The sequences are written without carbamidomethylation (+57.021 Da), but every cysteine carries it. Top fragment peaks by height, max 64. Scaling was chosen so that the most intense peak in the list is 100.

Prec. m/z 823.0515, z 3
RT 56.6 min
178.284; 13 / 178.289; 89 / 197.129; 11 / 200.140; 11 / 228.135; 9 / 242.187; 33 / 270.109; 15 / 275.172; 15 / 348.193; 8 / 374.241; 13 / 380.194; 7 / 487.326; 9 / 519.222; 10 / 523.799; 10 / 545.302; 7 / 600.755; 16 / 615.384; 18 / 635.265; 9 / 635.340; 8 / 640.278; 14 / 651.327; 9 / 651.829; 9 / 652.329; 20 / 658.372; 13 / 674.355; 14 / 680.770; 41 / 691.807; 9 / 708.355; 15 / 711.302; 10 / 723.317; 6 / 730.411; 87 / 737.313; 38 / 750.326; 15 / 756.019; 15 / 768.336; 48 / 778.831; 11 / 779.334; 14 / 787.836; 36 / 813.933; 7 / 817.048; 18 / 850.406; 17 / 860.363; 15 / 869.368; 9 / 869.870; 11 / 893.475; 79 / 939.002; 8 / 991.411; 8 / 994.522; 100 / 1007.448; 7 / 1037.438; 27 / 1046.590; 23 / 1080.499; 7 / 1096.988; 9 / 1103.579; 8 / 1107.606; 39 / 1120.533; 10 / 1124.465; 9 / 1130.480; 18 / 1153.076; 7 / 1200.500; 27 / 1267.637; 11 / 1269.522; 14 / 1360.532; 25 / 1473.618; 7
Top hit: ELHMEQPGDYCITYN[Deamidated]GALVQK, secure, 98%
Modified residues: deamidation on N15
Theoretical neutral mass: 2466.1195 Da
Explained intensity: 66%
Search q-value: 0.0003
Observed mass: 2466.133 Da
Explained peaks: 200.140 (int. VQ-CO); 228.135 (int. VQ); 270.109 (int. PGD); 275.172 (y2+); 374.241 (y3+); 380.194 (b3+); 487.326 (y4+); 519.222 (b9++); 545.302 (y10-H2O++); 600.755 (b10++); 615.384 (y6+); 640.278 (b5+); 680.770 (b11++); 730.411 (y7+); 737.313 (b12++); 750.326 (b6-H2O+); 768.336 (b6+); 778.831 (b13-H2O++); 779.334 (b13-H2O++ 13C); 787.836 (b13++); 817.048 (p-H2O+++); 850.406 (y15++); 860.363 (b14-H2O++); 869.368 (b14++); 869.870 (b14++ 13C); 893.475 (y8+); 994.522 (y9+); 1037.438 (b9+); 1096.988 (b19++); 1107.606 (y10+); 1200.500 (b10+); 1267.637 (y11+); 1360.532 (b11+); 1473.618 (b12+)

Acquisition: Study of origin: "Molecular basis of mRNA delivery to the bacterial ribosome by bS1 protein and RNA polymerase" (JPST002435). The sample was prepared from Escherichia coli. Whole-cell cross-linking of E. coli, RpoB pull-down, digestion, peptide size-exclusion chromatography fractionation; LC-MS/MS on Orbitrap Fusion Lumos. Sample details: fraction: peptide SEC fraction 8. The digesting enzyme was trypsin. MS/MS on Orbitrap Fusion Lumos, fragmentation by HCD.